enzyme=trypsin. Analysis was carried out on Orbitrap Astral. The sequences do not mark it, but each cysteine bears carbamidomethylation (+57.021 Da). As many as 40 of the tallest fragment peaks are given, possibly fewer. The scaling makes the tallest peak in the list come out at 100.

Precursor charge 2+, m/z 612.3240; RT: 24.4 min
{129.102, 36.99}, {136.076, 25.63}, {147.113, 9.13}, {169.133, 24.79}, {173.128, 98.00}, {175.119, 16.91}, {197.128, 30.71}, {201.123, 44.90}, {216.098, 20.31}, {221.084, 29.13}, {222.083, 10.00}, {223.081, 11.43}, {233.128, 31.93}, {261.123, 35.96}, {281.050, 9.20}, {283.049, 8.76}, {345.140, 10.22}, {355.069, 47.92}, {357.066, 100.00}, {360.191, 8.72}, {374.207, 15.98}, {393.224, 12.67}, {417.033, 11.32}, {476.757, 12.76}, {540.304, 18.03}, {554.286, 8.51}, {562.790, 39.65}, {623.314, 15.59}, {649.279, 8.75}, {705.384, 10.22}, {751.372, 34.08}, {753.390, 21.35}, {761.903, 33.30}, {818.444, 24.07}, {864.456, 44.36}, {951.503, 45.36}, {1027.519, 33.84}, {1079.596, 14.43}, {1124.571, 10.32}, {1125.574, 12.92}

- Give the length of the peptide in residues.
  A total of 10 residues.

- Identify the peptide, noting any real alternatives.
  VPYLQTEAFR
Est. probability: 99%

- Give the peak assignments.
  136.076: imm(Y), 169.133: a2, 175.119: y1, 197.128: b2, 360.191: b3, 374.207: internal-PYL, 393.224: y3, 562.790: y9^2, 623.314: y5, 751.372: y6, 864.456: y7, 1027.519: y8, 1124.571: y9, 1125.574: y9 M+1

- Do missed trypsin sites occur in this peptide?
  The peptide contains none.